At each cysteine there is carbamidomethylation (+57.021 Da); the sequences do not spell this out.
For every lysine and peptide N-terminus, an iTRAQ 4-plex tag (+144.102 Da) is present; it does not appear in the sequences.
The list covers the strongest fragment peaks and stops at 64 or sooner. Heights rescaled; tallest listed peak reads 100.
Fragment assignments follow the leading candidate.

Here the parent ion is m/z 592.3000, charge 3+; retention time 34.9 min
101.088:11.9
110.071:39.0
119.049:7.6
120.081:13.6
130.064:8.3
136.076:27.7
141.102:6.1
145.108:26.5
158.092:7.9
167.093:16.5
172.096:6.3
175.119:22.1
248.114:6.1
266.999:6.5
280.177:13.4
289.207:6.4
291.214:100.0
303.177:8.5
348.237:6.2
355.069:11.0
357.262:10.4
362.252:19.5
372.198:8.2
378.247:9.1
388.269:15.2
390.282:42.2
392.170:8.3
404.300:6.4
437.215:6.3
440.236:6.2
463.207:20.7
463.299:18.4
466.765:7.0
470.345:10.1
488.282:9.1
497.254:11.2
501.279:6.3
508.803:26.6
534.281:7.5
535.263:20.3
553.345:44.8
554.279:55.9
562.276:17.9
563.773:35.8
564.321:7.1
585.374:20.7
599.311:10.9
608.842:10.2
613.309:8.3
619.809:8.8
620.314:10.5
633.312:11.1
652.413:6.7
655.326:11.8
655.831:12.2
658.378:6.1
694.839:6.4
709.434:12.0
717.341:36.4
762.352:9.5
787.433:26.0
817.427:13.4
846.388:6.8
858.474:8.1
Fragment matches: y1 (175.119), y2 (303.177), y3 (440.236), y4 (497.254), y5 (554.279), y6 (717.341), y7 (846.388), b2 (357.262), b3 (470.345), b4 (585.374), b6 (787.433), b7 (858.474), y1-NH3 (158.092), H immonium (110.071), Y immonium (136.076), tag ion (145.108)
Candidate sequences:
1. IVLDSDAAEYGGHQR, probability 0.99
Modified residues: only the fixed ones
Formula: C73[13C]3H119N22[15N]O26
Calculated mass: 1773.8768 Da
Precursor error: +0.8 ppm
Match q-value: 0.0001
Organism: Homo sapiens

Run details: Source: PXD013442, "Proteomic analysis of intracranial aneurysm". Biological source: Homo sapiens. The sample: material: brain vessel tissue; groups in itraq mix: control and three intracranial aneurysm subgroups (pooled). The sample was digested using trypsin. The instrument in this experiment was LTQ Orbitrap; ions were fragmented by HCD.